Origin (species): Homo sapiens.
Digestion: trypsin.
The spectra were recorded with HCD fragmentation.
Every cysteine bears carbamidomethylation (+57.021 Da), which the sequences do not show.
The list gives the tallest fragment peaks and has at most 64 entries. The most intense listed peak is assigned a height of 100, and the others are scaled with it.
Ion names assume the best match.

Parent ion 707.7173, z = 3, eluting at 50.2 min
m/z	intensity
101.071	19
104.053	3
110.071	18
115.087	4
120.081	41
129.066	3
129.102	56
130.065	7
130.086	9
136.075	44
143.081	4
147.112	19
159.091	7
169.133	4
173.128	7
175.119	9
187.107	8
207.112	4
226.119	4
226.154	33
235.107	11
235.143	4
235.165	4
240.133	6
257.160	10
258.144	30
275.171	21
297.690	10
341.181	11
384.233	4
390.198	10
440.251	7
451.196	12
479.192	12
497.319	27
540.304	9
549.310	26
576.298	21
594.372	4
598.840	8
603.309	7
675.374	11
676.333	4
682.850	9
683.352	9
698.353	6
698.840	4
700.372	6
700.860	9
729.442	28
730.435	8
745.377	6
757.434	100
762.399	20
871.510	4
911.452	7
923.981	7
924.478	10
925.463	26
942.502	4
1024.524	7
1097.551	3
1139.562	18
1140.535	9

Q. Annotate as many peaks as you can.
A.
147.112	y1 +K
275.171	y2 +Q
390.198	y3 +D
576.298	y5 +SV
675.374	y6 +V
762.399	y7 +S
925.463	y8 +Y
1024.524	y9 +V
1139.562	y10 +D
682.850	y12 2+ +PK
384.233	b3 +IRN
497.319	b4 +L
594.372	b5 +P
297.690	b5 2+
757.434	b6 +Y
549.310	b9 2+ +PKD
598.840	b10 2+ +V
923.981	b16 2+
129.102	y1-H2O
130.086	y1-NH3
257.160	y2-H2O
258.144	y2-NH3
745.377	y7-NH3
540.304	b9-H2O 2+
729.442	a6
187.107	int. SV
226.154	int. PK
341.181	int. PKD
440.251	int. PKDV
603.309	int. PKDVY
101.071	Q immonium
136.075	Y immonium
683.352	y12 2+ isotope
924.478	b16 2+ isotope

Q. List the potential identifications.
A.
1) IRNLPYPKDVYSVSVDQK (99%)

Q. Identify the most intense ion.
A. m/z 757.434 is identified as b6, representing the first 6 residues (IRNLPY), charge 1+.